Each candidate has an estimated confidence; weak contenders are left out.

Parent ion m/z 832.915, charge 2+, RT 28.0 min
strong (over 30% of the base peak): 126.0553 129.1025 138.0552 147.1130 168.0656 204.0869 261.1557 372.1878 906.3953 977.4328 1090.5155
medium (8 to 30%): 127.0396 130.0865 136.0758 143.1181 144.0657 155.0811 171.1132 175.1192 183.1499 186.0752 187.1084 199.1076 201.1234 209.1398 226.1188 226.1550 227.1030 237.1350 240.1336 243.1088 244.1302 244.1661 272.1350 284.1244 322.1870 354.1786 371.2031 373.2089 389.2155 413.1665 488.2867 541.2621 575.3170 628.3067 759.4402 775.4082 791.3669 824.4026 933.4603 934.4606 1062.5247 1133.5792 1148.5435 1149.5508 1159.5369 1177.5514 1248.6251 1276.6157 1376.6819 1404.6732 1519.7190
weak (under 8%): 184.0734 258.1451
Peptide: DIRNEYDAISVQNK
Est. probability: 99%
Explained intensity: 56% | Backbone bonds with an ion: 10 of 13 | Protein: Intermediate filament tail domain protein (M513_03707, A0A085NGU4) | Position in protein: 322-335 | Protein's organism: Trichuris suis | Measured neutral mass: 1663.815 Da
Assigned peaks: y_1-H2O 129.1025, y_1-NH3 130.0865, imm Y 136.0758, y_1 147.1130, internal SV 187.1084, a_2 201.1234, internal QN 243.1088, y_2-NH3 244.1302, y_2 261.1557, y_3-H2O 371.2031, y_3-NH3 372.1878, y_3 389.2155, y_4 488.2867, y_5 575.3170, b_5 628.3067, y_7 759.4402, y_13 2+ 775.4082, b_6 791.3669, precursor-NH3 2+ 824.4026, b_7 906.3953, b_8 977.4328, a_9 1062.5247, b_9 1090.5155, y_10-H2O 1148.5435, y_10-NH3 1149.5508, b_10-H2O 1159.5369, b_10 1177.5514, a_11 1248.6251, b_11 1276.6157, a_12 1376.6819, b_12 1404.6732

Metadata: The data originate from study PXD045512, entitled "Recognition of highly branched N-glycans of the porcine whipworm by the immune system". The sample analysed here came from Trichuris suis. Cleaved with trypsin. The measurements were made on Q Exactive.